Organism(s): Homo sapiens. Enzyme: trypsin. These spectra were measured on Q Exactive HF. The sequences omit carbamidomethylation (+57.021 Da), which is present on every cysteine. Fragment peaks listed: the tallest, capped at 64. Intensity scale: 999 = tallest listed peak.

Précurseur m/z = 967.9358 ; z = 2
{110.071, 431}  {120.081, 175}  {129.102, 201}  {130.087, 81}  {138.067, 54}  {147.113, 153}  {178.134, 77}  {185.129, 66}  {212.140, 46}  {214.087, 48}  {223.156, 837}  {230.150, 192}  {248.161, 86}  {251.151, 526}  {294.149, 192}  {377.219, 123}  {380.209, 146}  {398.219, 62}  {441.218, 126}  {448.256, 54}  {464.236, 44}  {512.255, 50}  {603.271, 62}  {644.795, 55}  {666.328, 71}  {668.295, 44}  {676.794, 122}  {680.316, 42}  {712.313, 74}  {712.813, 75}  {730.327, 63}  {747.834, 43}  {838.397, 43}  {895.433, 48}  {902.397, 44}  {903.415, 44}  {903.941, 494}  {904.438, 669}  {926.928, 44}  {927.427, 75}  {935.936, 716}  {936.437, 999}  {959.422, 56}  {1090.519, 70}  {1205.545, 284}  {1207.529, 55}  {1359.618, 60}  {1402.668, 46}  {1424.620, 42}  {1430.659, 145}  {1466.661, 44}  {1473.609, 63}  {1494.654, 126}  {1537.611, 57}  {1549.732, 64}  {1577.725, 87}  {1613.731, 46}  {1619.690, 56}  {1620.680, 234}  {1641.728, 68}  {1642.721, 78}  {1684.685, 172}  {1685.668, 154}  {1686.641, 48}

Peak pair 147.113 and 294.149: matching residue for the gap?
For a gap of 147.036, the match is methionine (M) with oxidation, with residue mass 147.035.

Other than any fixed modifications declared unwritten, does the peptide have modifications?
Yes, it is modified: oxidation on M11 and oxidation on M15.

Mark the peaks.
m/z 147.11: y1
m/z 294.15: y2
m/z 441.22: y3
m/z 512.26: y4
m/z 730.33: y6
m/z 185.13: b2
m/z 1090.52: b9
m/z 1205.55: b10
m/z 603.27: b10^2
m/z 676.79: b11^2
m/z 712.31: b12^2
m/z 1494.65: b13
m/z 747.83: b13^2
m/z 1641.73: b14
m/z 129.10: y1-H2O
m/z 130.09: y1-NH3
m/z 230.15: y2-CH4SO
m/z 377.22: y3-CH4SO
m/z 448.26: y4-CH4SO
m/z 666.33: y6-CH4SO
m/z 902.40: y15-H2O^2
m/z 1359.62: b12-CH4SO
m/z 1430.66: b13-CH4SO
m/z 1577.73: b14-CH4SO
m/z 1466.66: a13
m/z 1613.73: a14
m/z 935.94: p-CH4SO^2
m/z 959.42: p-NH3^2
m/z 120.08: immonium F
m/z 712.81: b12^2+i
m/z 936.44: p-CH4SO^2+i
m/z 1642.72: b14+i

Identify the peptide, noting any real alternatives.
LAEQAERYEDM(ox)AAFM(ox)K
Probability: 99%
Competing matches: none